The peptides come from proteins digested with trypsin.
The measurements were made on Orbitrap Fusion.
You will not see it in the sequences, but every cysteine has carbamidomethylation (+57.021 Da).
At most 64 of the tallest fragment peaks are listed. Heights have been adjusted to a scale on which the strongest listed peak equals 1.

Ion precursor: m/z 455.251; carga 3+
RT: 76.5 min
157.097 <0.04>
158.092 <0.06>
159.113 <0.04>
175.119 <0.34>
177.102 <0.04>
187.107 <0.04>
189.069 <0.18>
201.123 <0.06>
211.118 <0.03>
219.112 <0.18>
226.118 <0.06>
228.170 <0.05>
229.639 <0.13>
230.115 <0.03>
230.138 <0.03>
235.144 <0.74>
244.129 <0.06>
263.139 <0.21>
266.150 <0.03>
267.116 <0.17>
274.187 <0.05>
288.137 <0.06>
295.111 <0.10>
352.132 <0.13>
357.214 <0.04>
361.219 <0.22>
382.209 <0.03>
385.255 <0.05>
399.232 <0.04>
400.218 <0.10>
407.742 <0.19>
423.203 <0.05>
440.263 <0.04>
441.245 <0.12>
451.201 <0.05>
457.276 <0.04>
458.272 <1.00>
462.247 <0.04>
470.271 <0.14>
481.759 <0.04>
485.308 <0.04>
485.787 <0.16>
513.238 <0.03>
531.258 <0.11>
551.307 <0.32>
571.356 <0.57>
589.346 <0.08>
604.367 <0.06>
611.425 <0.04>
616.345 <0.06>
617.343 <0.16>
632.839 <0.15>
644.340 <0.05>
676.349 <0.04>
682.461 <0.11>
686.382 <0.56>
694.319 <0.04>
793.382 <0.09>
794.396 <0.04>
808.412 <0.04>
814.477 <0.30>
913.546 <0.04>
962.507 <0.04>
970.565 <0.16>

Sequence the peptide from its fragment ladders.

A neutral mass of 1362.731 Da follows from the precursor at m/z 455.251 with charge 3+.

y series from the C-terminal end, starting value H2O + H+ (19.018):
y1 175.119: +156.101 = R
y2 274.187: +99.068 = V
y3 361.219: +87.032 = S
y4 458.272: +97.053 = P
y5 571.356: +113.084 = L/I
y6 686.382: +115.026 = D
y7 814.477: +128.095 = K
y8 913.546: +99.069 = V
y9 970.565: +57.019 = G
Remainder from the last y ion to MH+: 393.17 = residues not identified by this step

b series read N-terminus first; origin at a proton (1.007):
b2 263.139: +262.132 = a gap (could be V + Y, in either order)
b4 451.201: +188.062 = a gap (could be G + M, or S + T, in either order)

b 263.139 plus y 970.565 differs from the neutral mass plus two protons by 131.04 = M

These singly charged ions give only part of the sequence: [gap 262.132]MGVKDLPSVR. L stands for leucine or isoleucine, which have the same mass.

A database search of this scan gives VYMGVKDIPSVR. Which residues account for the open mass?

262.132: VY, 262.132 by calculation
Peptide mass: 1362.733 Da (calculated).

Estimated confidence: firm
Explained peaks: {"175.119": "y1", "274.187": "y2", "361.219": "y3", "458.272": "y4", "229.639": "y4++", "571.356": "y5", "686.382": "y6", "814.477": "y7", "407.742": "y7++", "913.546": "y8", "457.276": "y8++", "970.565": "y9", "485.787": "y9++", "551.307": "y10++", "632.839": "y11++", "263.139": "b2", "451.201": "b4", "158.092": "y1-NH3", "440.263": "y4-H2O", "441.245": "y4-NH3", "399.232": "y7-NH3++", "235.144": "a2", "423.203": "a4", "157.097": "internal GV", "159.113": "internal SV-CO", "187.107": "internal SV", "189.069": "internal MG", "228.170": "internal VK", "244.129": "internal KD", "267.116": "internal YM-CO", "288.137": "internal MGV", "295.111": "internal YM", "352.132": "internal YMG", "357.214": "internal KDI", "400.218": "internal GVKD"}